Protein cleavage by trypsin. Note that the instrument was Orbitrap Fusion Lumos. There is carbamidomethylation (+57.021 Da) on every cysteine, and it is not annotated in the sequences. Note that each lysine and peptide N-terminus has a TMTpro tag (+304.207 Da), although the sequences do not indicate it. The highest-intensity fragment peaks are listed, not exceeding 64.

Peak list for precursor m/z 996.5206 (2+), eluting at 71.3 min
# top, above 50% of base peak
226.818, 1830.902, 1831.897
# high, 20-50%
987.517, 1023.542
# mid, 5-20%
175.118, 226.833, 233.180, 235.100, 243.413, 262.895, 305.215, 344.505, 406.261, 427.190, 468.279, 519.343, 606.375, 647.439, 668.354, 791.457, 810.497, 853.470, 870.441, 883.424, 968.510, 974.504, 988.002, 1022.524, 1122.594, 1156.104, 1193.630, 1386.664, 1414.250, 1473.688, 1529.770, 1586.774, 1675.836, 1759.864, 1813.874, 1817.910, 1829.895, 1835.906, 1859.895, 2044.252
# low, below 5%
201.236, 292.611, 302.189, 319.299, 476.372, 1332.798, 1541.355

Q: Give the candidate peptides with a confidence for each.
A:
#1 TLSGQTTEAFYNSLR (99%)

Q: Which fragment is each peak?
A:
y1+: 175.118
y7+: 870.441
y12+: 1386.664
y13+: 1473.688
y14+: 1586.774
b1+: 406.261
b2+: 519.343
b3+: 606.375
b5+: 791.457
b8+: 1122.594
b9+: 1193.630
b14+: 1817.910
p-H2O++: 987.517
p-NH3++: 988.002
cleaved tag: 305.215